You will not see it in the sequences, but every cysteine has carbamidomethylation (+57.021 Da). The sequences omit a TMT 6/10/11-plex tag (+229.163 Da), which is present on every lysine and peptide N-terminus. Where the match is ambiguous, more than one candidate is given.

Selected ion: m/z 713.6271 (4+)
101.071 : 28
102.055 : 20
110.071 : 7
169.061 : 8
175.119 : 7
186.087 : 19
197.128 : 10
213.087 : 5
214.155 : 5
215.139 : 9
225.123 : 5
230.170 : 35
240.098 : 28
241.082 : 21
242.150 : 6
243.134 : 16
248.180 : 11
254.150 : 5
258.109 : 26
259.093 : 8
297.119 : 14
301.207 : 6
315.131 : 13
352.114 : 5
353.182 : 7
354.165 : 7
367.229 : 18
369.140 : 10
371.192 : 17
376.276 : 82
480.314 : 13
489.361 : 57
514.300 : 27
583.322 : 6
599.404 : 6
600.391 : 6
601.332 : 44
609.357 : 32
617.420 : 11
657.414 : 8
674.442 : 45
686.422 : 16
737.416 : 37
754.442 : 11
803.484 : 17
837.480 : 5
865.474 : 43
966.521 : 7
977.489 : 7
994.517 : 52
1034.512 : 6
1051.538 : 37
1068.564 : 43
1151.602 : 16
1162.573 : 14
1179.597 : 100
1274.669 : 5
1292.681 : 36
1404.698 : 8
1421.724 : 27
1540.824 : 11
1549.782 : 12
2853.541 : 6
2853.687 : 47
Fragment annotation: 376.276 (y1 +K); 489.361 (y2 +L); 617.420 (y3 +Q); 674.442 (y4 +G); 803.484 (y5 +E); 367.229 (b1 +H); 480.314 (b2 +L); 609.357 (b3 +E); 737.416 (b4 +Q); 865.474 (b5 +Q); 994.517 (b6 +E); 1051.538 (b7 +G); 1179.597 (b8 +Q); 1292.681 (b9 +L); 1421.724 (b10 +E); 1549.782 (b11 +Q); 600.391 (y3-NH3); 657.414 (y4-NH3); 977.489 (b6-NH3); 1034.512 (b7-NH3); 1162.573 (b8-NH3); 1274.669 (b9-H2O); 1404.698 (b10-NH3); 837.480 (a5); 966.521 (a6); 1151.602 (a8); 186.087 (internal GQ); 214.155 (internal QL-CO); 215.139 (internal LE-CO); 225.123 (internal LE-H2O); 240.098 (internal EQ-H2O); 241.082 (internal EE-H2O); 242.150 (internal QL); 243.134 (internal LE); 258.109 (internal EQ); 259.093 (internal EE); 297.119 (internal QEG-H2O); 315.131 (internal QEG); 353.182 (internal LEQ-H2O); 371.192 (internal LEQ); 101.071 (imm. Q); 102.055 (imm. E); 110.071 (imm. H); 230.170 (tag ion)
Likeliest peptide: HLEQQEGQLEQLEEQEGQLK
Conf.: 99%
Close rivals: n/a
Mods: only the fixed ones
Molecular formula: C116[13C]8H201N31[15N]2O43
Calculated monoisotopic mass: 2850.4765 Da
Precursor mass error: +1.0 ppm
Share of listed intensity explained: 77%
Bonds covered: 16 of 19
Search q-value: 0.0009
Taxon: Homo sapiens
Stretches of unproven order: L12-Q15

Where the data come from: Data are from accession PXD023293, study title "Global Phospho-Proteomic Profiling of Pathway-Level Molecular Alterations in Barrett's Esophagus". Taxonomy: Homo sapiens. Recorded for this sample: material: esophageal biopsy; multiplexed: Barrett's esophagus, paired adjacent normal and non-Barrett's control biopsies. Proteolysis was carried out with trypsin. The instrument used was Q Exactive HF-X. Fragment peaks have been charge-reduced to 1+ wherever their charge could be determined.